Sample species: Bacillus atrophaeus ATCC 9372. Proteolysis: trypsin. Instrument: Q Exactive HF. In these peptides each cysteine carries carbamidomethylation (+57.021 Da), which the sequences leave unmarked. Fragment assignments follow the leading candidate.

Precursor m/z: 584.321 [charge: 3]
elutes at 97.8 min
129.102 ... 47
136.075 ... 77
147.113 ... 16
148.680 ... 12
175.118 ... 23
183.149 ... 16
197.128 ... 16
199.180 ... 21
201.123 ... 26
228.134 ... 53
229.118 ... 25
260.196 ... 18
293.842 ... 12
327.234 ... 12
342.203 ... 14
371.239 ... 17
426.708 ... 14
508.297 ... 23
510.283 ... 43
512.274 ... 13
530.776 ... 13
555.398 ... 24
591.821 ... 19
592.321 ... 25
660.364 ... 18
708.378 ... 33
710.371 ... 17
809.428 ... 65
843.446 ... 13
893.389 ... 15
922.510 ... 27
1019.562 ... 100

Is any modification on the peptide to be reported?
No, none to report.

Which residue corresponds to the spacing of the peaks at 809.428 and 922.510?
Measured gap 113.082 versus residue mass 113.084: a match to leucine or isoleucine (L/I).

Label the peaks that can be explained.
136.075 imm(Y); 175.118 y1+; 197.128 internal PV; 201.123 internal ID-CO; 228.134 b3+; 229.118 internal ID; 342.203 internal IID; 371.239 y3+; 508.297 y4+; 510.283 y9++; 512.274 internal PLTAE; 591.821 y10++; 592.321 y10++ 13C; 708.378 y6+; 809.428 y7+; 922.510 y8+; 1019.562 y9+

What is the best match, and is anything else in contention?
- GGIIDIYPLTAEHPVR (99%)